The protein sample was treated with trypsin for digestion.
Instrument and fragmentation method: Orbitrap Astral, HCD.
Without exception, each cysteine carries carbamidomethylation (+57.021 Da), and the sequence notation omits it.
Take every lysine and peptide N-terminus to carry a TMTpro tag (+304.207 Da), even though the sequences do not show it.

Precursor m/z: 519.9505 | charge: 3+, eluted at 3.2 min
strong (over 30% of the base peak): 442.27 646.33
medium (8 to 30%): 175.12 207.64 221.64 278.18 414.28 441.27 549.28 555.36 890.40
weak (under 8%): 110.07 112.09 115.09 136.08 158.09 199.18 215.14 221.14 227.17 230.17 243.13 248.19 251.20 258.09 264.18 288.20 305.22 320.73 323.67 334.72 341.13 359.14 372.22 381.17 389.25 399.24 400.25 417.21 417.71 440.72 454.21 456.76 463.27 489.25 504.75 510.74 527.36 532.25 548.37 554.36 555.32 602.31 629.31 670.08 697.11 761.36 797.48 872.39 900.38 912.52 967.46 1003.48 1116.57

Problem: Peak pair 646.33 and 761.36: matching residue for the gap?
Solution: The two peaks differ by 115.03; this matches aspartate (D), residue mass 115.03.

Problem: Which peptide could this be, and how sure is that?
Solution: HIIEDPCTLR
Conf.: very strong

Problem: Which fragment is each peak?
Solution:
  442.27 b1
  646.33 y5
  555.36 b2
  414.28 a1
  221.64 b1 2+
  890.40 y7
  175.12 y1
  278.18 b2 2+
  549.28 y4
  761.36 y6
  323.67 y5 2+
  305.22 cleaved tag
  389.25 y3
  399.24 b4 2+
  629.31 y5-NH3
  199.18 int. II-CO
  1003.48 y8
  258.09 int. PC
  110.07 imm(H)
  527.36 a2
  456.76 b5 2+
  359.14 int. PCT
  243.13 int. IE
  334.72 b3 2+
  288.20 y2
  215.14 int. TL
  158.09 y1-NH3
  372.22 y3-NH3
  532.25 y4-NH3
  227.17 int. II
  341.13 int. PCT-H2O
  1116.57 y9
  112.09 imm(R-NH3)
  797.48 b4
  872.39 y7-H2O

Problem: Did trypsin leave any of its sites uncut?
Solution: Missed cleavages: none.

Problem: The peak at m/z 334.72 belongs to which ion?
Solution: m/z 334.72, ion b3 2+, the first 3 residues (HII), charge 2+.